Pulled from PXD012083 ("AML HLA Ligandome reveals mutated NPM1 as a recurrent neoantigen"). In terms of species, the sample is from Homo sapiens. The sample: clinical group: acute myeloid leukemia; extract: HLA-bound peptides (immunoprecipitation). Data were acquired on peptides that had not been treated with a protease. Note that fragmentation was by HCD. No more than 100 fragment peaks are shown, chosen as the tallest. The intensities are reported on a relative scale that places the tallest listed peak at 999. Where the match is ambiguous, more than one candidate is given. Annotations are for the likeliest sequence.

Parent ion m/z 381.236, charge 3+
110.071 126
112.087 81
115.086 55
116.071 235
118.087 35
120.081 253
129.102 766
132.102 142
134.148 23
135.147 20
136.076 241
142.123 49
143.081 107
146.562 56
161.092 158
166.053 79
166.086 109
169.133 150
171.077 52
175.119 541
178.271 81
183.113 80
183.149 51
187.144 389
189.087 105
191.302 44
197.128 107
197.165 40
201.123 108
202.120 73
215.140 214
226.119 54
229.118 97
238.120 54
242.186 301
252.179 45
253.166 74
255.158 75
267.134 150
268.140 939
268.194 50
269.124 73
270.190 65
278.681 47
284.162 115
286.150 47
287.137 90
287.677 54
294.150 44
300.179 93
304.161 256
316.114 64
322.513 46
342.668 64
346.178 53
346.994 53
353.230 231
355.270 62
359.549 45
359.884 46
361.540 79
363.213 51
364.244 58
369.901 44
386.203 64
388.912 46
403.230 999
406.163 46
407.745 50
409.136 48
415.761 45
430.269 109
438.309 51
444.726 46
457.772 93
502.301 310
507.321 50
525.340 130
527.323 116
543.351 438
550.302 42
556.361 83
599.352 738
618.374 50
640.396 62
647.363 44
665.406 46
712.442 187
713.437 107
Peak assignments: y_1 +R = 175.119 | y_2 +E = 304.161 | y_3 +V = 403.230 | y_3 2+ = 202.120 | y_4 +V = 502.301 | y_5 +P = 599.352 | y_5 2+ = 300.179 | y_6 +I = 712.442 | b_2 +ST = 189.087 | b_4 +LK = 430.269 | b_5 +I = 543.351 | b_6 +P = 640.396 | y_2-H2O = 286.150 | y_2-NH3 = 287.137 | y_3-NH3 = 386.203 | b_2-H2O = 171.077 | b_3-H2O = 284.162 | b_5-H2O = 525.340 | a_2 = 161.092 | internal LKI = 355.270 | internal KIPV = 438.309 | imm R-NH3 = 112.087
Peptide: STLKIPVVER
Match confidence: 99%
Modified residues: none; Elemental formula: C51H92N14O15; Monoisotopic mass: 1140.6867 Da; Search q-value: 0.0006; Measured neutral mass: 1140.686 Da; Stretches of unproven order: S1-T2, L3-K4